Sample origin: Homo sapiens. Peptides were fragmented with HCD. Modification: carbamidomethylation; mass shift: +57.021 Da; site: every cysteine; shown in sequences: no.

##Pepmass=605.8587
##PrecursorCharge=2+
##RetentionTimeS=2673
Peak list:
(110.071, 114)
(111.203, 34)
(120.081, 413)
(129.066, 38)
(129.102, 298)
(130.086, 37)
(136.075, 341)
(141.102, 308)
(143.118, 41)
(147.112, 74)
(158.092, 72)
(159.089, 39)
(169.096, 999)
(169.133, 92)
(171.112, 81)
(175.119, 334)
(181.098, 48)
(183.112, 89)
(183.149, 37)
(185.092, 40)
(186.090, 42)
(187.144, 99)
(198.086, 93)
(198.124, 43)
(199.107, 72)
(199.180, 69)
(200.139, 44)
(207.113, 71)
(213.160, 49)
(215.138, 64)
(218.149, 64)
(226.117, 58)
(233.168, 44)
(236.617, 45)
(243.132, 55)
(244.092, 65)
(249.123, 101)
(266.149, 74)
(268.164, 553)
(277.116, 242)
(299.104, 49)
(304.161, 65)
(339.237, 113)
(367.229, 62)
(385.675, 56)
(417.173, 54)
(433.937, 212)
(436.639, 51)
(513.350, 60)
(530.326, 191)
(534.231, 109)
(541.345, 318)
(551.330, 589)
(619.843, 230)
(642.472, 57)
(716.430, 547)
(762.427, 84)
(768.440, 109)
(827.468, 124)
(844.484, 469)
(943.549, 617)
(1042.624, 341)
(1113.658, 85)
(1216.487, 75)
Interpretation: PAVVQSVLLER 0.99
PTMs: none; Elemental formula: C54H95N15O16; Monoisotopic mass: 1209.7081 Da; Precursor error: -4.4 ppm; From protein: Probable tubulin polyglutamylase TTLL2 (TTLL2, Q9BWV7); Protein positions: 96-106; Species: Homo sapiens; Precursor neutral mass: 1209.703 Da; Order not shown by the fragments: S6-V7
Fragment ions:
b2	169.096
y8	943.549
b3	268.164
y6	716.430
y7	844.484
y9	1042.624
y1	175.119
a2	141.102
y4	530.326
y7-NH3	827.468
a4	339.237
y10	1113.658
internal AV	171.112
y1-NH3	158.092
y2	304.161
internal LE-CO	215.138
b4	367.229
internal LE	243.132
internal VL	213.160
internal AV-CO	143.118